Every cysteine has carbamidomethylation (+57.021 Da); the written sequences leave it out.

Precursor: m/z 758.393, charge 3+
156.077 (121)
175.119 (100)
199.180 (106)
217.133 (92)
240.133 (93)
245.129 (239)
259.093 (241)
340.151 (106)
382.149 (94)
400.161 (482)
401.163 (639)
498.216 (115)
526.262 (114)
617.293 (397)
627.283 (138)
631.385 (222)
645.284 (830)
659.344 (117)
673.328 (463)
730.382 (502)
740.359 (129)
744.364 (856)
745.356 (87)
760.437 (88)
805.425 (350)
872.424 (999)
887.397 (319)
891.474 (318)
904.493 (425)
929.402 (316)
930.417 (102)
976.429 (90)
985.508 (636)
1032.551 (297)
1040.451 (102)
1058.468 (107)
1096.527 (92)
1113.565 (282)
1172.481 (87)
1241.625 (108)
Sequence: KFANSLSGVQQQLQAFSTYR
Certainty: very strong
Alternative assignments: none
Molecular formula: C101H157N29O31 | Intensity explained: 47% | Bond coverage: 10 of 19 | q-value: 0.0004 | Measured neutral mass: 2272.157 Da
Fragment ions: 175.119 (y1) | 526.262 (y4) | 673.328 (y5) | 730.382 (b7-H2O) | 744.364 (y6) | 805.425 (b8) | 872.424 (y7) | 904.493 (b9) | 985.508 (y8) | 1032.551 (b10) | 1096.527 (y9-NH3) | 1113.565 (y9) | 1241.625 (y10)

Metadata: Proteins were cut into peptides with trypsin. The mass spectrometer used for acquisition was Q Exactive Plus.